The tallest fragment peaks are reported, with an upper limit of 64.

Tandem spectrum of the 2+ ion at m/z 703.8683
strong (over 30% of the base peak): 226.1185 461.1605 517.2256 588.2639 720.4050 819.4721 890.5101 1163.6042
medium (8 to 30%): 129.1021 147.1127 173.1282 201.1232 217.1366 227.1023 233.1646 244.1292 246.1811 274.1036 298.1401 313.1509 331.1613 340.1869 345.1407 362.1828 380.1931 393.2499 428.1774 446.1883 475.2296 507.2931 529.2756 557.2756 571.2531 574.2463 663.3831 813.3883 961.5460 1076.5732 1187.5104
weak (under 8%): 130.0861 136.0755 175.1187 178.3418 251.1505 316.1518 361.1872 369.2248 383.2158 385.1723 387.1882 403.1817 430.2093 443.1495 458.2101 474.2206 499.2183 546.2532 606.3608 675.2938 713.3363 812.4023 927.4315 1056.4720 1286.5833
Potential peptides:
  (carb)-SISDAAVGGVNFVK, strong
Modified residues: carbamylation on the N-terminus; Chemical formula: C61H99N17O21; Calculated monoisotopic mass: 1405.7201 Da; Matched intensity: 70%; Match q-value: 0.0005; Source protein: Stress-induced protein KIN2 (KIN2, P31169); Taxon: Arabidopsis thaliana; Neutral mass: 1405.722 Da; Order taken from the database: S1-I2
What each peak is: {"129.1021": "y1-H2O", "130.0861": "y1-NH3", "147.1127": "y1", "173.1282": "IS-CO internal", "201.1232": "IS internal", "226.1185": "b2-H2O", "244.1292": "b2", "246.1811": "y2", "274.1036": "SDA internal", "298.1401": "ISD-H2O internal", "313.1509": "b3-H2O", "316.1518": "ISD internal", "331.1613": "b3", "345.1407": "SDAA internal", "361.1872": "VNF internal", "387.1882": "ISDA internal", "393.2499": "y3", "428.1774": "b4-H2O", "446.1883": "b4", "499.2183": "b5-H2O", "507.2931": "y4", "517.2256": "b5", "588.2639": "b6", "606.3608": "y5", "663.3831": "y6", "720.4050": "y7", "819.4721": "y8", "890.5101": "y9", "961.5460": "y10", "1076.5732": "y11", "1163.6042": "y12"}

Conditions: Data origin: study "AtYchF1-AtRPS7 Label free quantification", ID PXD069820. The sample is from Arabidopsis thaliana. Recorded for this sample: material: whole seedlings; time: 11 days old. The sample was digested using trypsin. Instrument: Orbitrap Fusion Lumos; fragmentation: HCD.